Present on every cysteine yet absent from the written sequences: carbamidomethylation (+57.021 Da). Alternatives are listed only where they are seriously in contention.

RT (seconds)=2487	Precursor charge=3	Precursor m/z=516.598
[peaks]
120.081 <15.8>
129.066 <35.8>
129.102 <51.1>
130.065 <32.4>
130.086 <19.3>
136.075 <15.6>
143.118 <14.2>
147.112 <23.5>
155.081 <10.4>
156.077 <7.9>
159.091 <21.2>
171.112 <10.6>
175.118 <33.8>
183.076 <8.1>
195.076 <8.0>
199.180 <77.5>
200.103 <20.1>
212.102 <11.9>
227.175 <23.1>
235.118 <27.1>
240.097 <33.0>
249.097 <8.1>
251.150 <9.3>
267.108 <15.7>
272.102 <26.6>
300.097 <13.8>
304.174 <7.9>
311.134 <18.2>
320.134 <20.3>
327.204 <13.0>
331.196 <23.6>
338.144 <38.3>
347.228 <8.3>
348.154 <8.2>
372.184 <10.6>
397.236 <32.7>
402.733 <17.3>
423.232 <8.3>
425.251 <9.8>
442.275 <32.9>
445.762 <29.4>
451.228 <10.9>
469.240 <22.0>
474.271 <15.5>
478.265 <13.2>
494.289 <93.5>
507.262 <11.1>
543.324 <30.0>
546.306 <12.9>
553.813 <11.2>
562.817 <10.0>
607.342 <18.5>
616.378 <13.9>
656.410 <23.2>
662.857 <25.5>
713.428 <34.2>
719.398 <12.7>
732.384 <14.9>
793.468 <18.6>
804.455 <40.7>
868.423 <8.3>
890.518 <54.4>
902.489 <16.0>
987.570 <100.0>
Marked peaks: y1-H2O at 129.102; y7 at 804.455; b2-H2O at 240.097; y3 at 331.196; y1 at 147.112; immonium W at 159.091; y1-NH3 at 130.086; b3-H2O at 311.134; y7 2+ at 402.733; immonium F at 120.081; y4 at 478.265
First choice: EQAQWTPTKFPSK, probability 90%
Calculated monoisotopic mass: 1546.7780 Da; Matched intensity: 19%; Bond coverage: 4 of 12; Protein match: Centrosomal protein of 170 kDa (Cep170, Q6A065); Taxon: Mus musculus; Order taken from the database: E1-T6, P7-K9, P11-S12

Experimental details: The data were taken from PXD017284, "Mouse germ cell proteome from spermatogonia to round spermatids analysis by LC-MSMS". The sample originates from Mus musculus. The sample: material: male germ cells; fraction: fraction 4. Proteins were proteolysed with trypsin. Fragment spectra were generated by HCD and measured on Q Exactive HF.